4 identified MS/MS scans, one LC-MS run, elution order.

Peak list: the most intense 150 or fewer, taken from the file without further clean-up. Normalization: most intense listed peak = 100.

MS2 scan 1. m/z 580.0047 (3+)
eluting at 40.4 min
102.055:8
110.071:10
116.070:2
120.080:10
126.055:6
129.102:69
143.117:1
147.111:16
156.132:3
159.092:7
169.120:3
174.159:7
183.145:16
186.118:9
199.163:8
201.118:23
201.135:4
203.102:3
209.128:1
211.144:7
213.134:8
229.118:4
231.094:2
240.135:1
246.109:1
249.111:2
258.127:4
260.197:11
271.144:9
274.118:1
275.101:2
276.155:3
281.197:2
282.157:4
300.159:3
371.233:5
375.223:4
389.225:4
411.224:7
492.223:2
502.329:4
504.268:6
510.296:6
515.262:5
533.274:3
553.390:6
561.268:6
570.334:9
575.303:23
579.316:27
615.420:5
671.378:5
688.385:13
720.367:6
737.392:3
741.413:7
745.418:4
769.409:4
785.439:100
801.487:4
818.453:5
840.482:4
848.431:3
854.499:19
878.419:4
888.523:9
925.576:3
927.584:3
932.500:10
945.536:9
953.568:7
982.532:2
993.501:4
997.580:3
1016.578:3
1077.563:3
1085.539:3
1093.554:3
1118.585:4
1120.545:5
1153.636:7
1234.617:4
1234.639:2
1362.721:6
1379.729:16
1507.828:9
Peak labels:
m/z 785.439: y7+
m/z 129.102: y1-H2O+
m/z 575.303: y5+
m/z 854.499: b8+
m/z 147.111: y1+
m/z 688.385: y6+
m/z 186.118: b3++
m/z 102.055: immonium E
m/z 411.224: internal PIAE
m/z 953.568: b9+
m/z 504.268: y4+
m/z 510.296: internal PIAEV
m/z 371.233: b3+
m/z 375.223: y3+
m/z 276.155: y2+
m/z 925.576: a9+
Candidates, best first:
  IKELLAEGVPIAEVEK (99%)
Precursor error: -0.1 ppm
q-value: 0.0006
Precursor neutral mass: 1736.992 Da
Order not fixed by the main ion series: I1-E3, L4-G8
Likely co-fragmented peptide: ILNFTPGQLR, 2+, precursor 579.84. Ions: y5+ 570.334, y6+ 671.378, y7+ 818.453, y8+ 932.500

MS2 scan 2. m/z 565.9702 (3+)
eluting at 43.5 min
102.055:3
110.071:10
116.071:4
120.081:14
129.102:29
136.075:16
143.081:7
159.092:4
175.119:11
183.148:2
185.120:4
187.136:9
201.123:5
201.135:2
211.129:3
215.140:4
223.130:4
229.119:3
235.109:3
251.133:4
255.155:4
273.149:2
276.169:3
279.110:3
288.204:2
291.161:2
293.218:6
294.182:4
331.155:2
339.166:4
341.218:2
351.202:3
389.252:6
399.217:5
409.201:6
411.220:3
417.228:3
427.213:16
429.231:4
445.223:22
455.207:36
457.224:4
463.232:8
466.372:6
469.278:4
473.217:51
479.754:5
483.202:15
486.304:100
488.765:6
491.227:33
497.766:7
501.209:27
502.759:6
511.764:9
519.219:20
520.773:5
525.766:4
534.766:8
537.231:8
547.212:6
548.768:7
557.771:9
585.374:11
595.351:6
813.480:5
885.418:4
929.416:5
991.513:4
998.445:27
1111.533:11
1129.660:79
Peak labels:
m/z 486.304: y4+
m/z 998.445: b8+
m/z 136.075: immonium Y
m/z 120.081: immonium F
m/z 1111.533: b9+
m/z 175.119: y1+
m/z 585.374: y5+
m/z 389.252: y3+
m/z 813.480: y7+
m/z 469.278: y4-NH3+
m/z 102.055: immonium E
m/z 276.169: b2+
m/z 288.204: y2+
m/z 341.218: y6-NH3++
Candidates, best first:
  FKVEESYDLVPTLR (99%)
Precursor error: +0.5 ppm
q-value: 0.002
Precursor neutral mass: 1694.889 Da
Order not fixed by the main ion series: F1-K2, V3-Y7

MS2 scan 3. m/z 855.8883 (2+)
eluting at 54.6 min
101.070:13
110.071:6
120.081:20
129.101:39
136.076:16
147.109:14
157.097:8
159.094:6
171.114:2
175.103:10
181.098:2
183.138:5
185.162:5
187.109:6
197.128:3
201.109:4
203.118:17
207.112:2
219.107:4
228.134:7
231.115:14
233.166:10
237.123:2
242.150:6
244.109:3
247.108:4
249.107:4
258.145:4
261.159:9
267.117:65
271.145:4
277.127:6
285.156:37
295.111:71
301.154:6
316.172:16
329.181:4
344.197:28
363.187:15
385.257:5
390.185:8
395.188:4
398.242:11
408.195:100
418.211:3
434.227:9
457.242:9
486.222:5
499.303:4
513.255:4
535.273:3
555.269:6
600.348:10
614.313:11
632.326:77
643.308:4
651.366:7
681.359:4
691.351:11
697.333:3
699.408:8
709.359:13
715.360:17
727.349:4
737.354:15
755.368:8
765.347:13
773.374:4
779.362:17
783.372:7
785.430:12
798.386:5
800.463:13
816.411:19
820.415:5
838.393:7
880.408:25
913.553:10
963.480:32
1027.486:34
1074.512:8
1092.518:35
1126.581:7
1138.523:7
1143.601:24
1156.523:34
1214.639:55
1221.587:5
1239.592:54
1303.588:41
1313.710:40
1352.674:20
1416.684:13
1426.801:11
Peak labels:
m/z 408.195: b3+
m/z 632.326: y6+
m/z 295.111: b2+
m/z 267.117: a2+
m/z 1239.592: y11-CH4SO+
m/z 1303.588: y11+
m/z 1092.518: y10-CH4SO+
m/z 1156.523: y10+
m/z 1027.486: y9+
m/z 963.480: y9-CH4SO+
m/z 344.197: b3-CH4SO+
m/z 880.408: y8+
m/z 1352.674: y12-CH4SO+
m/z 120.081: immonium F
m/z 816.411: y8-CH4SO+
m/z 715.360: y7-CH4SO+
m/z 779.362: y7+
m/z 363.187: y3+
m/z 231.115: b2-CH4SO+
m/z 1416.684: y12+
m/z 614.313: y6-H2O+
m/z 434.227: y4+
m/z 390.185: y7++
m/z 1138.523: y10-H2O+
m/z 555.269: b4+
m/z 486.222: internal PTASE
m/z 773.374: y13-H2O++
m/z 258.145: y2-H2O+
m/z 535.273: y5+
Candidates, best first:
  M(+15.99)FLFEFTM(+15.99)PTASEK (99%)
Precursor error: -3.5 ppm
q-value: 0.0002
Precursor neutral mass: 1709.762 Da
Order not fixed by the main ion series: M1-F2, S12-K14

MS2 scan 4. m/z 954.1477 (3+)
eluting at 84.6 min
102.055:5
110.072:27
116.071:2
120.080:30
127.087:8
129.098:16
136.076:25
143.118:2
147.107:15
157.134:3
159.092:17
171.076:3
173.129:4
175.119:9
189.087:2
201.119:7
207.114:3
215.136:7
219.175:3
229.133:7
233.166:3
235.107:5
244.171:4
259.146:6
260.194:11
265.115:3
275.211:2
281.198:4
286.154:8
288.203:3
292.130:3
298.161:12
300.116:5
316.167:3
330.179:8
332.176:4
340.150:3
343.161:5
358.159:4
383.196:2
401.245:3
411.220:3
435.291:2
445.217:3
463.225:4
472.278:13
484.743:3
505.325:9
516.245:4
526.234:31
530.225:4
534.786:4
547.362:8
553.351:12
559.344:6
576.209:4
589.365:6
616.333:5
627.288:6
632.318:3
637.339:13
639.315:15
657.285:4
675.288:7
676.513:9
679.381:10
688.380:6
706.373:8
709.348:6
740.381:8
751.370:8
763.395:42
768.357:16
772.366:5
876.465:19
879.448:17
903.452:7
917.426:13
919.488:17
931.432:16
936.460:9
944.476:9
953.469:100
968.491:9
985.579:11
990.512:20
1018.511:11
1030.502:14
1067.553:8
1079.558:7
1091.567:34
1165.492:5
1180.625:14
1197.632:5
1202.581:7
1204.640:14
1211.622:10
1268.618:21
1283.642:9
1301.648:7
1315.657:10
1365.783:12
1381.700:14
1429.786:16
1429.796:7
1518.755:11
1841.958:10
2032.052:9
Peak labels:
m/z 763.395: y7+
m/z 1091.567: y10+
m/z 990.512: y9+
m/z 876.465: y8+
m/z 1204.640: y11+
m/z 917.426: b8+
m/z 175.119: y1+
m/z 706.373: y6+
m/z 675.288: b6+
m/z 102.055: immonium E
m/z 300.116: b3-H2O+
m/z 657.285: b6-H2O+
m/z 576.209: b5+
m/z 288.203: y2+
m/z 171.076: b2-H2O+
m/z 189.087: b2+
Candidates, best first:
  STEEEVELTPEALDLLTNIGTETSLR (90%)
Precursor error: -0.8 ppm
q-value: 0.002
Precursor neutral mass: 2859.421 Da
Order not fixed by the main ion series: S1-T2, E7-L8, T9-L15, T21-S24

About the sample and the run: The proteins were cleaved with trypsin.